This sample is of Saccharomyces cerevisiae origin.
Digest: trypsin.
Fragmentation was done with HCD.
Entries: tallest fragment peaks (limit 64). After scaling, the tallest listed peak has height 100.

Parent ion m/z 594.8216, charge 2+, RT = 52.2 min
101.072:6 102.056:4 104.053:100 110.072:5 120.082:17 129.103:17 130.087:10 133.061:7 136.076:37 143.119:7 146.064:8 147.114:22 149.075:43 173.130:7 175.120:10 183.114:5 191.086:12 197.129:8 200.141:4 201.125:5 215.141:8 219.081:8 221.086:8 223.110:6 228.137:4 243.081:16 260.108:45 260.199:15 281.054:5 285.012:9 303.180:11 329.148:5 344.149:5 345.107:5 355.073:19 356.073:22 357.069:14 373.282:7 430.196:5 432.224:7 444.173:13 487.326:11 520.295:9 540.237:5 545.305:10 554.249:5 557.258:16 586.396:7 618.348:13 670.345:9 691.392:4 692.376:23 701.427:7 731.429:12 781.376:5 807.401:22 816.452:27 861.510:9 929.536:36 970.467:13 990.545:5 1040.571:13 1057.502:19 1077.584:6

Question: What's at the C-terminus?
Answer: Lysine, written K.

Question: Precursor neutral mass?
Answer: The value is 1187.629 Da, the product of (m/z − 1.00728) and 2.

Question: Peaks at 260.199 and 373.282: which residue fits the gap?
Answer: The step is 113.083; leucine or isoleucine (L/I) has residue mass 113.084 and matches it.

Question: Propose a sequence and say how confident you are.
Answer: MQIDDVNILK 0.99

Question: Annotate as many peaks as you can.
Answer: 101.072 = immonium Q, 104.053 = immonium M, 129.103 = y1-H2O, 130.087 = y1-NH3, 147.114 = y1, 243.081 = b2-NH3, 260.108 = b2, 260.199 = y2, 329.148 = internal-DVN, 344.149 = internal-IDD, 373.282 = y3, 444.173 = internal-DDVN, 487.326 = y4, 520.295 = y9-H2O 2+, 586.396 = y5, 701.427 = y6, 816.452 = y7, 929.536 = y8, 1040.571 = y9-NH3
Probable co-eluting peptide: MSYDFLEQR, charge 2, m/z 594.77; its peaks: 175.120 = y1, 219.081 = b2, 303.180 = y2, 432.224 = y3, 545.305 = y4, 692.376 = y5, 807.401 = y6, 970.467 = y7, 1057.502 = y8